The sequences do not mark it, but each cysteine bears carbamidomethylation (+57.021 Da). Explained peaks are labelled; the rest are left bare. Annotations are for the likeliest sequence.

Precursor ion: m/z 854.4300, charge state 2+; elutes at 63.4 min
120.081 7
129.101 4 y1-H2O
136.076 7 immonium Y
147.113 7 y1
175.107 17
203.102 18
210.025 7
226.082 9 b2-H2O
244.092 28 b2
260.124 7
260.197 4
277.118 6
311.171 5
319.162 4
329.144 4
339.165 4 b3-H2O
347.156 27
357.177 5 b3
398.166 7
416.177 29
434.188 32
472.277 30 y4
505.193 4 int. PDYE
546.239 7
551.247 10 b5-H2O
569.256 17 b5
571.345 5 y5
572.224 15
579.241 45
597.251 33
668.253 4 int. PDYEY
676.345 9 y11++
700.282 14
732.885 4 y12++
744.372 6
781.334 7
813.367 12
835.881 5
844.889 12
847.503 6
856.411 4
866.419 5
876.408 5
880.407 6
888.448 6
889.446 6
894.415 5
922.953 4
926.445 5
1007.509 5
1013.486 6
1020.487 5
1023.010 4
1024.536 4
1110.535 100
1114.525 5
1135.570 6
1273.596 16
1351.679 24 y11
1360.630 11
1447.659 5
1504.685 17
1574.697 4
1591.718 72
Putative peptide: ENLPDYEYIVPLDK, probability 99%
Precursor error: +3.0 ppm
Matched intensity: 21%
Bond coverage: 6 of 13
Protein: Pyruvate dehydrogenase E1 beta subunit (pdhB, P73405)
Residues: 181-194
Measured neutral mass: 1706.845 Da
Order not fixed by the main ion series: E1-N2, P4-D5, Y6-I9, P11-D13

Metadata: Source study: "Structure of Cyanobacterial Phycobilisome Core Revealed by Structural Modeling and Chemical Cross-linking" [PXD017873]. The biological source of the sample is Synechocystis sp. PCC 6803 substr. GT-S. Sample conditions: treatment: BS3 chemical cross-linking. The sample was digested using trypsin. For these measurements the instrument was Q Exactive HF.